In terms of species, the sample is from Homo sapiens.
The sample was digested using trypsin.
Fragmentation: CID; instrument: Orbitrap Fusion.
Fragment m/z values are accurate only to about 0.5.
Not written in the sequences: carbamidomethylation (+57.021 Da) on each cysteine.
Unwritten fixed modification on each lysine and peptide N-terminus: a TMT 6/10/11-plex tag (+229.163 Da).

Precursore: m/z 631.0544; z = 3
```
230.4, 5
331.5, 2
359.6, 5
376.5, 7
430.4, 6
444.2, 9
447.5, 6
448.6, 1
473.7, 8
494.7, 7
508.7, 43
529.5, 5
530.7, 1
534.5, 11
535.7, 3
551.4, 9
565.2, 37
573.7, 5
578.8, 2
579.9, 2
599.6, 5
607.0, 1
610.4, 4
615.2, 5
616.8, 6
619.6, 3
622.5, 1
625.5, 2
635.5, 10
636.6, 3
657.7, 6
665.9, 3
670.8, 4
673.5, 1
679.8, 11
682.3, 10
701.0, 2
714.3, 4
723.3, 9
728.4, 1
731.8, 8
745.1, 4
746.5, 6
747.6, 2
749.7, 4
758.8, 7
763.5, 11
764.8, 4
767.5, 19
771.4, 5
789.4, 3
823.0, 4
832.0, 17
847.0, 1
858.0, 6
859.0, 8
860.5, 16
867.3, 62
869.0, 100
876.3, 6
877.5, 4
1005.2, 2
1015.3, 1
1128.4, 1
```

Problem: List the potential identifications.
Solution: {"EAVKEIQTSAK": "very strong"}

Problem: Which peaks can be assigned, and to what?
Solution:
331.5 → a1+
376.5 → y1+
444.2 → b4++
447.5 → y2+
448.6 → y2+ iso1
508.7 → b5++
529.5 → b3+
534.5 → y3+
535.7 → y3+ iso1
565.2 → b6++
635.5 → y4+
636.6 → y4+ iso1
679.8 → b8++
682.3 → y8++
723.3 → b9++
731.8 → y9++
763.5 → y5+

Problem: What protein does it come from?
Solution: Cytoskeleton-associated protein 4 (CKAP4, Q07065), residues 291 to 301.

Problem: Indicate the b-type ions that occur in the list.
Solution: b3, b4, b5, b6, b8 and b9.

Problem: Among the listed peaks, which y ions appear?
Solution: y1, y2, y3, y4, y5, y8 and y9.

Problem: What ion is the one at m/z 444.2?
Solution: The ion observed at m/z 444.2 is b4++. It represents the first 4 residues (EAVK), charge 2+.